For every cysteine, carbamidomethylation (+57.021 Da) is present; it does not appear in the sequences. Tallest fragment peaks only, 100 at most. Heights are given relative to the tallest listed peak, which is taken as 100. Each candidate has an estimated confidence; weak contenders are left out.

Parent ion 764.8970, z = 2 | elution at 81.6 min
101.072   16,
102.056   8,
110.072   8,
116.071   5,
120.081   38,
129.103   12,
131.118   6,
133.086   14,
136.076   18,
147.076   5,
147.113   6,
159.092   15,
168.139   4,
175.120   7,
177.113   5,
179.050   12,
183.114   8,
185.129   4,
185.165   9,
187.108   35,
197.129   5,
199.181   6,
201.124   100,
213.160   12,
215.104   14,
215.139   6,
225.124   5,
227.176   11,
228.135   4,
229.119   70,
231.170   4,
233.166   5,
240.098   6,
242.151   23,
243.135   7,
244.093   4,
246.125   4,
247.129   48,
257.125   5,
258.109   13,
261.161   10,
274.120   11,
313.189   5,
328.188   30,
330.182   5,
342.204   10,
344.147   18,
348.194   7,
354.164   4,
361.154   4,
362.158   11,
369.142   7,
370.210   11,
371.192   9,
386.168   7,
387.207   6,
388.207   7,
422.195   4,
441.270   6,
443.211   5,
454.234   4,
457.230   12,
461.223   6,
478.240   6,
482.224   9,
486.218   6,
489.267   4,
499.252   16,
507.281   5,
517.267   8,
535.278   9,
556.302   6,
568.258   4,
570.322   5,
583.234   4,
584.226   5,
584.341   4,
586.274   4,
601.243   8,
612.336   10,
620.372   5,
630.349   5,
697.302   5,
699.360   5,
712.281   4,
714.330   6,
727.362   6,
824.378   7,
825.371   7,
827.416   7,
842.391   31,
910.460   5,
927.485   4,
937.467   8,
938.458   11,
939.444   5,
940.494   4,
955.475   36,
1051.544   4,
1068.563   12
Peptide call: LQQELDDLLVDLD - 99%
Monoisotopic mass: 1527.7668 Da; Explained intensity: 42%; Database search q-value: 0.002; Termini: one end was not made by the enzyme
Identified fragments:
101.072	immonium Q
102.056	immonium E
225.124	b2-NH3
229.119	y2-H2O
242.151	b2
247.129	y2
328.188	LVD internal
342.204	DLL internal
344.147	y3-H2O
362.158	y3
370.210	b3
371.192	QEL internal
386.168	QQE internal
441.270	DLLV internal
443.211	y4-H2O
457.230	LDDL internal
461.223	y4
482.224	b4-NH3
486.218	QELD internal
499.252	b4
556.302	y5-H2O
584.341	a5
612.336	b5
727.362	b6
824.378	b7-H2O
825.371	b7-NH3
842.391	b7
927.485	a8
937.467	b8-H2O
955.475	b8
1068.563	b9

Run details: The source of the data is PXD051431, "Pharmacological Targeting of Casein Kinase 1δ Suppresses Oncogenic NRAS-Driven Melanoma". The sample was prepared from Homo sapiens. The study asks how oncogenic NRAS Q61 mutants are stabilised in melanoma and identifies CK1δ and the deubiquitinase USP46 as regulators. Tandem affinity purification coupled to mass spectrometry was used to find interactors of FLAG-S-tagged NRAS Q61R and USP46, compared with an empty vector control, in melanoma cells. Experimental condition: strain: SK-MEL-103; material: cells; treatment: bait: FLAG-S-NRAS Q61R; extract: tandem affinity purification (anti-FLAG then S-protein). The proteins underwent trypsin digestion. Acquired on Q Exactive with HCD.